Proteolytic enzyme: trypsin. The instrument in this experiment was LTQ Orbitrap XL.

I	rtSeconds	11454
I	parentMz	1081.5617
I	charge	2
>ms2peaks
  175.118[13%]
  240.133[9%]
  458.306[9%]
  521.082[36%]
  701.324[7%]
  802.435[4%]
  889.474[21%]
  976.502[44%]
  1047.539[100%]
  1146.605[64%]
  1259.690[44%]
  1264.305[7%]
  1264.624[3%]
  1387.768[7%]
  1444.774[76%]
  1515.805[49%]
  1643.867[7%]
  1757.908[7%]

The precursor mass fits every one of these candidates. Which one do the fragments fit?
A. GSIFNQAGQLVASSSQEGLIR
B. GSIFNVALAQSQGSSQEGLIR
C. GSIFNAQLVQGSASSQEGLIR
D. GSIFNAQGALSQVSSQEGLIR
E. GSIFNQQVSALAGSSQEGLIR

A: GSIFNQAGQLVASSSQEGLIR. In terms of matched b and y ions, the counts are 12 for A, 6 for B, 8 for C, 8 for D and 8 for E.

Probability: 0.99
Annotated peaks: 175.118 = y1, 240.133 = b3-18, 458.306 = y4, 701.324 = b7-17, 802.435 = y7, 889.474 = y8, 976.502 = y9, 1047.539 = y10, 1146.605 = y11, 1259.690 = y12, 1444.774 = y14, 1515.805 = y15, 1643.867 = y16, 1757.908 = y17